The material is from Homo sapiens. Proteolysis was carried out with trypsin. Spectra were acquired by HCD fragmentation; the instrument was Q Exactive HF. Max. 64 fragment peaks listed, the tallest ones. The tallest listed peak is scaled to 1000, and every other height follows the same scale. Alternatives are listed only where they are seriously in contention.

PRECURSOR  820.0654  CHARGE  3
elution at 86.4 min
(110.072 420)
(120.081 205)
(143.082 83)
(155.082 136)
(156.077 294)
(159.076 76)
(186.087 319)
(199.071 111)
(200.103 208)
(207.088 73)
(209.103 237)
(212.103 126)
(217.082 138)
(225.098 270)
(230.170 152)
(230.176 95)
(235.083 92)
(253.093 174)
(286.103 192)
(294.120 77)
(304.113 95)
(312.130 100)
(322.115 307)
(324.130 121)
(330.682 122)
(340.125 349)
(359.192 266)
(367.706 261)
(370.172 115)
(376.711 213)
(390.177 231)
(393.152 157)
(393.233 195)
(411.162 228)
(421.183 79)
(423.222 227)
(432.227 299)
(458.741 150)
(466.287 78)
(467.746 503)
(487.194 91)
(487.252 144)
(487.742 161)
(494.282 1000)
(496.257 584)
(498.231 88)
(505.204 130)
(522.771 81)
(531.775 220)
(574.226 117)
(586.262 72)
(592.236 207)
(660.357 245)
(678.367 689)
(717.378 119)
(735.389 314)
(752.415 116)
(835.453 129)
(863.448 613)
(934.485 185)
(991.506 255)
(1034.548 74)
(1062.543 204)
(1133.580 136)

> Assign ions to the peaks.
H immonium (110.072); F immonium (120.081); AGA internal (200.103); whole tag (230.170); SES-H2O internal (286.103); SES internal (304.113); SN[+0.9840]H-H2O internal (322.115); N[+0.9840]HA internal (324.130); SN[+0.9840]H internal (340.125); PSGQ internal (370.172); y3 (390.177); b1 (393.233); SN[+0.9840]HA internal (411.162); a2 (466.287); y4-H2O (487.194); b2 (494.282); PSGQAG internal (498.231); y4 (505.204); y5-H2O (574.226); y5 (592.236); b4-H2O (660.357); b4 (678.367); b5-H2O (717.378); b5 (735.389); a6 (835.453); b6 (863.448); b7 (934.485); b8 (991.506); a9 (1034.548); b9 (1062.543); b10 (1133.580)

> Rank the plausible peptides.
  [+229.1629]-YTPSGQAGAAASESLFVSN[+0.9840]HAY, 0.99